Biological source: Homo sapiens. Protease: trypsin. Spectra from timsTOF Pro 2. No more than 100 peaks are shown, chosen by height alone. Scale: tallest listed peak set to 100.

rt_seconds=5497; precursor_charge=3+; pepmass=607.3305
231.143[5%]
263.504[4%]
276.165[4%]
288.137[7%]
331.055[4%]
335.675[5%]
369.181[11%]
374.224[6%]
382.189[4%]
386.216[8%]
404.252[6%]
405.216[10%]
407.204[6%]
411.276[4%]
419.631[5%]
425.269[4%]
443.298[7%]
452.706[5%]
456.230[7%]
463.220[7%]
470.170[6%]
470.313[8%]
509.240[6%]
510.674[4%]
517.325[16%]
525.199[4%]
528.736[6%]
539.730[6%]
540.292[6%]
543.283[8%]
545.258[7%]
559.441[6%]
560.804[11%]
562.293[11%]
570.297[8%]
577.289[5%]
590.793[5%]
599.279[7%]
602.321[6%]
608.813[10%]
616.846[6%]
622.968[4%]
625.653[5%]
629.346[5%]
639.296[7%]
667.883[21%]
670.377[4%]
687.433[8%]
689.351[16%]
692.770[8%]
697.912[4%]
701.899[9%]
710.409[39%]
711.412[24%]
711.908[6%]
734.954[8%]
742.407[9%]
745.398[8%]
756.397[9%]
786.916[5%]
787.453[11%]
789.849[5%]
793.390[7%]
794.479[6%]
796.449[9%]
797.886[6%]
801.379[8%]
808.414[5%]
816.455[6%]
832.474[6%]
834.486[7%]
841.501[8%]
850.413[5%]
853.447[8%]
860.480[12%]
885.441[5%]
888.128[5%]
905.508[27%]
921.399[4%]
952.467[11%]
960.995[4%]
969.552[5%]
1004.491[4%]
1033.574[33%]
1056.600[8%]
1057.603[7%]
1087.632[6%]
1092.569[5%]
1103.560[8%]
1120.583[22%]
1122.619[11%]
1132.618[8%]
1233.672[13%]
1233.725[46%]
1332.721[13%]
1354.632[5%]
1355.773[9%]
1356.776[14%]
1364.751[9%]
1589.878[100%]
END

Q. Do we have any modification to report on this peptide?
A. Yes, the following: oxidation on M11.

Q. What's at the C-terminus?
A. Lysine (K).

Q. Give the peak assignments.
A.
- y3 +KEK, 404.252
- y4 +I, 517.325
- y6 +AV, 687.433
- y7 +M(ox), 834.486
- y8 +A, 905.508
- y9 +Q, 1033.574
- y10 +S, 1120.583
- y10^2+, 560.804
- y11 +L, 1233.672
- y13^2+ +SV, 710.409
- y15 +GL, 1589.878
- y7-H2O, 816.455
- y10-CH4SO, 1056.600
- y10-NH3, 1103.560
- y10-CH4SO 13C, 1057.603

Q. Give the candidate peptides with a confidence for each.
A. {"TEGLSVLSQAM(ox)AVIKEK": "99%"}